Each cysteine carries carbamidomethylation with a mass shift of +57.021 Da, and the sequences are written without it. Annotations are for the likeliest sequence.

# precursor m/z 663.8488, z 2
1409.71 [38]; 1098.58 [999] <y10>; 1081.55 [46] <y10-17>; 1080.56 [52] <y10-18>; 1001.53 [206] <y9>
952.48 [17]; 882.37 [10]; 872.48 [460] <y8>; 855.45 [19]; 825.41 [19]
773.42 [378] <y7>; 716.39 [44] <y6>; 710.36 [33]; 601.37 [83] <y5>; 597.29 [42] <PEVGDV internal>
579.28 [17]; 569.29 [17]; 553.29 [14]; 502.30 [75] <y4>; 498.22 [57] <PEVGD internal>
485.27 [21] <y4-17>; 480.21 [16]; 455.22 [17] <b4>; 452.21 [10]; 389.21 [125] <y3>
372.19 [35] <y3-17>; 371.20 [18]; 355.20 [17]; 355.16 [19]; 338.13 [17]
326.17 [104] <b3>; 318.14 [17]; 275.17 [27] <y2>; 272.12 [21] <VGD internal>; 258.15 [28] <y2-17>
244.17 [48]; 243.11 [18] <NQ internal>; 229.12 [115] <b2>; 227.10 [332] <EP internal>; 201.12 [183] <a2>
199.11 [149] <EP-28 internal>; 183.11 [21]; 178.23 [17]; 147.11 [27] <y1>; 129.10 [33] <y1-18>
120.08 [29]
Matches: {"VEPEVGDVINQK": 0.99}
PTMs: none; Elemental formula: C57H95N15O21; Precursor error: +0.3 ppm; Backbone bonds with an ion: 10 of 11; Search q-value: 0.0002; Protein's organism: Trichoplusia ni

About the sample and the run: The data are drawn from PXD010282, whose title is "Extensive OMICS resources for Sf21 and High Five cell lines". The study covers Spodoptera frugiperda and Trichoplusia ni. Conditions of this sample: strain: High Five; material: cells; extract: tryptic peptides, high pH reversed-phase prefractionated; method: MaxQuant Andromeda peak list, HCD FTMS. Enzyme used for proteolysis: trypsin. Fragment peaks have been charge-reduced to 1+ wherever their charge could be determined.